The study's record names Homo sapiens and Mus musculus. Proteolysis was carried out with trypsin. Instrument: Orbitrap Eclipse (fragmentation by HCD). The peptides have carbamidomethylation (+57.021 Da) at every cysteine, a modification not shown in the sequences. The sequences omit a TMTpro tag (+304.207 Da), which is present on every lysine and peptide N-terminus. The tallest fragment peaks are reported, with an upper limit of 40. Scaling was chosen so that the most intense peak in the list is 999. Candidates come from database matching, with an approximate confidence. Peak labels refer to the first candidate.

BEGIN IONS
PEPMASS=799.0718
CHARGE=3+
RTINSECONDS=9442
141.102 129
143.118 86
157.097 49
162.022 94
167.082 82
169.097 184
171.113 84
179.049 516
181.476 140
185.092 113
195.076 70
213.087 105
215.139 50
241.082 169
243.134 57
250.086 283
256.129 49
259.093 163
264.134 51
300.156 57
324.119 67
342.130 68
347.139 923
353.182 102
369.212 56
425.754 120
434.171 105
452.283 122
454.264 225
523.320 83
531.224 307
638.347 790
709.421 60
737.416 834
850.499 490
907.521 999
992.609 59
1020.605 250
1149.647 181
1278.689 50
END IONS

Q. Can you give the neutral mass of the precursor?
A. 2394.194 Da, which is the difference m/z − 1.00728 multiplied by 3.

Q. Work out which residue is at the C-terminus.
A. Cysteine, i.e. C.

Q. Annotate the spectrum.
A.
179.049: y1
250.086: y2
347.139: y3
434.171: y4
531.224: y5
452.283: b1
523.320: b2
638.347: b3
737.416: b4
850.499: b5
907.521: b6
1020.605: b7
1149.647: b8
1278.689: b9
709.421: a4
992.609: a7
141.102: int PA-CO
143.118: int LG-CO
157.097: int PS-CO
167.082: int PS-H2O
169.097: int PA
171.113: int LG
185.092: int PS
215.139: int TL
241.082: int EE-H2O
243.134: int LE
256.129: int SPA
259.093: int EE
300.156: int GLE
353.182: int PSPA

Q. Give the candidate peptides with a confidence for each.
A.
  FADVLGLEEETLGSVPSPAC, near certain, 99%

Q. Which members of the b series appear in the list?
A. b1, b2, b3, b4, b5, b6, b7, b8 and b9.

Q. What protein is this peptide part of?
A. Ubiquitin carboxyl-terminal hydrolase isozyme L1 (Uchl1, Q9R0P9, Mus musculus), residues 28 to 47.

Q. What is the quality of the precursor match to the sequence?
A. The calculated m/z equals 799.0723; accordingly, the error equals -0.6 ppm.